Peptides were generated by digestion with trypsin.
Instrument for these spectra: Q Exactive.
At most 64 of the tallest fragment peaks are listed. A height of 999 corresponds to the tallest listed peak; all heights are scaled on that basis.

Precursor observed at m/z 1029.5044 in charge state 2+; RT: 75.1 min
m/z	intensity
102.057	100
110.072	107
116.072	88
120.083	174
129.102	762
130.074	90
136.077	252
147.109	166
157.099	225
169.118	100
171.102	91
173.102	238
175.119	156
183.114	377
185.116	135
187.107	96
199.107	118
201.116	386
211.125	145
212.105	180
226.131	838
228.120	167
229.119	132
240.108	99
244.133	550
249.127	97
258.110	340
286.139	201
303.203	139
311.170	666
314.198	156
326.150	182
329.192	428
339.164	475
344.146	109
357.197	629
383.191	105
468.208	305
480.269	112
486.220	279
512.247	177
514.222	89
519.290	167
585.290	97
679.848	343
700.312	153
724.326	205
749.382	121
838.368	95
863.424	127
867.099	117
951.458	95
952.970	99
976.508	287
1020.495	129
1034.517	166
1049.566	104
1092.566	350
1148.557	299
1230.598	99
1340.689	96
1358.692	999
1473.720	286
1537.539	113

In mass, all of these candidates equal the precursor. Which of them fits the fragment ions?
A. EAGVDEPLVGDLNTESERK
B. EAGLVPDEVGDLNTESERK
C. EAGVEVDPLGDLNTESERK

Option: C; peptide: EAGVEVDPLGDLNTESERK. Matched fragment ions of the b and y series: 6 for A, 6 for B and 12 for C.

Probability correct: 0.99
Peak labels: 102.057 [a1]; 129.102 [y1-H2O]; 258.110 [b3]; 286.139 [int. GVE]; 339.164 [b4-H2O]; 344.146 [int. EVD]; 383.191 [int. DPLG]; 468.208 [b5-H2O]; 486.220 [b5]; 519.290 [y4]; 585.290 [b6]; 679.848 [y12 2+]; 700.312 [b7]; 749.382 [y6]; 863.424 [y7]; 976.508 [y8]; 1020.495 [parent-H2O 2+]; 1148.557 [y10]; 1340.689 [y12-H2O]; 1358.692 [y12]; 1473.720 [y13]